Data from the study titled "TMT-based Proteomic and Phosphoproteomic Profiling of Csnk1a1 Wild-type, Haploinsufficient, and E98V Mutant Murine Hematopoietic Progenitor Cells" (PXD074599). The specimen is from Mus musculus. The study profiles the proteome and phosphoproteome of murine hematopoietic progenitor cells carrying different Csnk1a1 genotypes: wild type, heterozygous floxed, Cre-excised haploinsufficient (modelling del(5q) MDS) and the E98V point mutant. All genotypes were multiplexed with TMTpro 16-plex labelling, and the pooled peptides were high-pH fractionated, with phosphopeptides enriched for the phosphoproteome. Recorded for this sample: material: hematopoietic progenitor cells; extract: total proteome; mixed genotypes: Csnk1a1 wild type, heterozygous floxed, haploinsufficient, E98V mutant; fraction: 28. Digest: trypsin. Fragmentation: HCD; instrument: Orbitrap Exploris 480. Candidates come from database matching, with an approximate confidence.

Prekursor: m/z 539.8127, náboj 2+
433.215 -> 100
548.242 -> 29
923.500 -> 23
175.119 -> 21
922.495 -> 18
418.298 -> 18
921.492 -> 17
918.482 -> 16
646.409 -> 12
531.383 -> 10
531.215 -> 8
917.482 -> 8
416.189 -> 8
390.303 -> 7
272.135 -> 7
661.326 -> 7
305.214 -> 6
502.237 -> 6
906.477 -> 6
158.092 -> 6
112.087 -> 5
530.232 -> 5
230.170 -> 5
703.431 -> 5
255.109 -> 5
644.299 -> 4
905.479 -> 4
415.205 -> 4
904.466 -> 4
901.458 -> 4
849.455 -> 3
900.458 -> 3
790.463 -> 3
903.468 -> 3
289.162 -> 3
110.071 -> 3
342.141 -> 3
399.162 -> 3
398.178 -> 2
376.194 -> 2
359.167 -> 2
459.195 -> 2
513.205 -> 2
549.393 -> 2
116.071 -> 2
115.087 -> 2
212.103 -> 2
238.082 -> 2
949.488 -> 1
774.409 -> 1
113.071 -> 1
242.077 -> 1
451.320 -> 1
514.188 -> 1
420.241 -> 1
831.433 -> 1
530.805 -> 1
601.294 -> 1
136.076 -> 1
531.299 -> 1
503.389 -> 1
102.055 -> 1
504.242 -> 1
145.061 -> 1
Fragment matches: 175.119 [y1], 289.162 [y3], 376.194 [y4], 433.215 [y5], 548.242 [y6], 661.326 [y7], 418.298 [b1], 531.383 [b2], 646.409 [b3], 703.431 [b4], 790.463 [b5], 158.092 [y1-NH3], 272.135 [y3-NH3], 359.167 [y4-NH3], 415.205 [y5-H2O], 416.189 [y5-NH3], 530.232 [y6-H2O], 531.215 [y6-NH3], 644.299 [y7-NH3], 390.303 [a1], 503.389 [a2], 530.805 [parent-H2O^2], 531.299 [parent-NH3^2], 145.061 [internal-GS], 112.087 [imm(R-NH3)], 305.214 [whole tag]
Peptide call: [TMTpro]-LLDGSGGR (75%)
Observed mass: 1077.611 Da